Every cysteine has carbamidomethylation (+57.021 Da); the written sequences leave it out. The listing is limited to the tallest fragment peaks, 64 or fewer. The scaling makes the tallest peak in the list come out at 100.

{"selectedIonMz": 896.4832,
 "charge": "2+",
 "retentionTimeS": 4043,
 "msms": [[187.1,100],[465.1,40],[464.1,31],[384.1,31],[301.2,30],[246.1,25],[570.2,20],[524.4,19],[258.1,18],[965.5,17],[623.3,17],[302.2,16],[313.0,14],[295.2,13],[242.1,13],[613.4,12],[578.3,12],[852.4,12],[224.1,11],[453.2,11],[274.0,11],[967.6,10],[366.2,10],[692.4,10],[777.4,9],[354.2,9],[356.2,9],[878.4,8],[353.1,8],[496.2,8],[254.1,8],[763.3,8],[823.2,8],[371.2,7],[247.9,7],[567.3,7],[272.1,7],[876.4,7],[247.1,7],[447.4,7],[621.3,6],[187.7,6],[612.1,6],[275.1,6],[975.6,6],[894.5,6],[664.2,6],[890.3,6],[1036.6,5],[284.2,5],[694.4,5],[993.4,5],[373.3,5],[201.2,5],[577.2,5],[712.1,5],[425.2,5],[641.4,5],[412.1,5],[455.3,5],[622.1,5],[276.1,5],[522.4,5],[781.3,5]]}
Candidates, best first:
* LASVPAGGAVAVSAAPGSAAPA (prob. 90%)
Modifications: none
Elemental formula: C78H130N22O26
Monoisotopic mass: 1790.9527 Da
Share of listed intensity explained: 35%
Bonds covered: 9 of 21
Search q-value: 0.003
Observed mass: 1790.952 Da
Specificity: one end was not made by the enzyme
Marked peaks:
187.1,y2
570.2,y7
258.1,y3
965.5,a12
623.3,y8-H2O
578.3,b7-H2O
353.1,b4-H2O
254.1,b3-H2O
823.2,b10
371.2,b4
272.1,b3
876.4,b11-H2O
975.6,b12-H2O
894.5,b11
694.4,y9-H2O
993.4,b12
641.4,y8
455.3,y6-H2O
781.3,y10-H2O

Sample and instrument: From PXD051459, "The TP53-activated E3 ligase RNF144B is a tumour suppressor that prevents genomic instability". The origin of the sample is Mus musculus. Sample details: material: oncogene-expressing (E1A, HRas G12V) mouse embryonic fibroblasts; genotype: Rnf144b knockdown (shRNA); medium: DMEM with 10% FBS. The protein sample was treated with trypsin for digestion. These are HCD spectra acquired on Orbitrap Eclipse. The fragment scans are low resolution (about ±0.5 m/z).